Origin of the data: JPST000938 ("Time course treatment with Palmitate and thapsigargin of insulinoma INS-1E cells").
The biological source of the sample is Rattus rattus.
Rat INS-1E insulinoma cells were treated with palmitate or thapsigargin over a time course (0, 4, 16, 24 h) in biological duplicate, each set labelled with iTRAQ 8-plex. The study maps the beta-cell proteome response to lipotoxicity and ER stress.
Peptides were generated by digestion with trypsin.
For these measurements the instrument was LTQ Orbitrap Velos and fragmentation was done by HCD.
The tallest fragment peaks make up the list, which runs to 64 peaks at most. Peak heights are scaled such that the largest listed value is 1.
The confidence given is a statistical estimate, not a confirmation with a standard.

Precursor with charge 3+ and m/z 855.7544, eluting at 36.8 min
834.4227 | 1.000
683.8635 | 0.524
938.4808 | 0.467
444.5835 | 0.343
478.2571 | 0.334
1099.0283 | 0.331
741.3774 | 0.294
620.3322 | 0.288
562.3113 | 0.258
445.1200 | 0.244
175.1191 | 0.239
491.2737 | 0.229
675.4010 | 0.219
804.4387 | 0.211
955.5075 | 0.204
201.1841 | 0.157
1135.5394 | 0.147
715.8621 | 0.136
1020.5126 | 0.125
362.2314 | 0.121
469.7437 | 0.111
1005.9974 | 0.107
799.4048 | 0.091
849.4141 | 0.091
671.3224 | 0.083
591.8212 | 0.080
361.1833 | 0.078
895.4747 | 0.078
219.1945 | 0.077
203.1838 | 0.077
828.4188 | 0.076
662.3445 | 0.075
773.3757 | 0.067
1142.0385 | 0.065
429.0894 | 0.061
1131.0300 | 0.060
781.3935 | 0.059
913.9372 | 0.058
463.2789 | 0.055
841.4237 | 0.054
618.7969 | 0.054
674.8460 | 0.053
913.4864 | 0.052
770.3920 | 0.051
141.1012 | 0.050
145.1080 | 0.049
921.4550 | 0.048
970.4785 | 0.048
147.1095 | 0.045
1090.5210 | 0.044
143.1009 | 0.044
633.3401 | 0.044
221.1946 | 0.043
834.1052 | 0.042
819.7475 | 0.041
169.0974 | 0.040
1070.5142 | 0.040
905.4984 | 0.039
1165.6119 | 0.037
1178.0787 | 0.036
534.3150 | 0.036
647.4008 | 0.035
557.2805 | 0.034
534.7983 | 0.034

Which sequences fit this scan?
[iTRAQ8plex]-GEAIETDDTM[Oxidation]GGIPAVNGRGER
ID confidence: 99%
Could also be: n/a

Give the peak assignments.
- 175.12: y1
- 361.18: y3
- 955.51: y9
- 478.26: y9++
- 534.80: y10++
- 591.82: y12++
- 715.86: y14++
- 773.38: y15++
- 362.23: b1
- 491.27: b2
- 562.31: b3
- 675.40: b4
- 804.44: b5
- 905.50: b6
- 1020.51: b7
- 1135.54: b8
- 557.28: y5-NH3
- 671.32: y6-NH3
- 770.39: y7-NH3
- 841.42: y8-NH3
- 938.48: y9-NH3
- 469.74: y9-NH3++
- 1165.61: y12-NH3
- 683.86: y14-CH4SO++
- 741.38: y15-CH4SO++
- 463.28: a2
- 534.32: a3
- 647.40: a4
- 834.42: p-CH4SO+++
- 141.10: int. PA-CO
- 169.10: int. PA

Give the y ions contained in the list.
y1, y3, y9, y10, y12, y14 and y15.

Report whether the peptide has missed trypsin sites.
Count: 1. Location: after R19.

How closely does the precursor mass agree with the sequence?
Theoretical m/z 855.7554; mass error -1.2 ppm.